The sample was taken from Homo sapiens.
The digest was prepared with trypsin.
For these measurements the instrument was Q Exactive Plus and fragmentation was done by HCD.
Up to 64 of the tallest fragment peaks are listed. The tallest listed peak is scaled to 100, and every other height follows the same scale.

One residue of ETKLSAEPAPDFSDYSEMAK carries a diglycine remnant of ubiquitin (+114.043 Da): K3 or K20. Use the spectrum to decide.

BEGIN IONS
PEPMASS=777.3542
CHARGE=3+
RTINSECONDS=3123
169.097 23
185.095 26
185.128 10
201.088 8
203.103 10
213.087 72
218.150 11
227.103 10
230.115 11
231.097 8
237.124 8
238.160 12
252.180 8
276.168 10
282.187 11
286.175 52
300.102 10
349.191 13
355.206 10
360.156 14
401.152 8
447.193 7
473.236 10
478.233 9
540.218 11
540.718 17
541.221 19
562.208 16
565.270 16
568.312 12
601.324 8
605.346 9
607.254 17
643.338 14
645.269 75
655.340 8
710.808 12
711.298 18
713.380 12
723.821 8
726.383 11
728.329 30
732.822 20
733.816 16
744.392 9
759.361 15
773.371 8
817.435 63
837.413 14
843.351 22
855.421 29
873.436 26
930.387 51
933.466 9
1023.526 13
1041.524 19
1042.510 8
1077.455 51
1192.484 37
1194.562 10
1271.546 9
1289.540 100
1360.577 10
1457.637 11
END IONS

For y11^2 at 645.269, y8 at 930.387 and y11 at 1289.540, K3 gives a match and placement on K20 gives none. The site of modification is K3; the peptide is ETK[GG]LSAEPAPDFSDYSEMAK.

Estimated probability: 99%
Assignments: 218.150 -> y2 +AK, 349.191 -> y3 +M, 478.233 -> y4 +E, 565.270 -> y5 +S, 728.329 -> y6 +Y, 843.351 -> y7 +D, 930.387 -> y8 +S, 1077.455 -> y9 +F, 1192.484 -> y10 +D, 1289.540 -> y11 +P, 645.269 -> y11^2, 1360.577 -> y12 +A, 1457.637 -> y13 +P, 231.097 -> b2 +ET, 473.236 -> b3 +K[GG], 237.124 -> b3^2, 744.392 -> b6 +LSA, 873.436 -> b7 +E, 1041.524 -> b9 +PA, 711.298 -> y6-NH3, 213.087 -> b2-H2O, 568.312 -> b4-H2O, 655.340 -> b5-H2O, 726.383 -> b6-H2O, 855.421 -> b7-H2O, 1023.526 -> b9-H2O, 203.103 -> a2, 169.097 -> int PA, 201.088 -> int AE, 227.103 -> int EP, 360.156 -> int PDF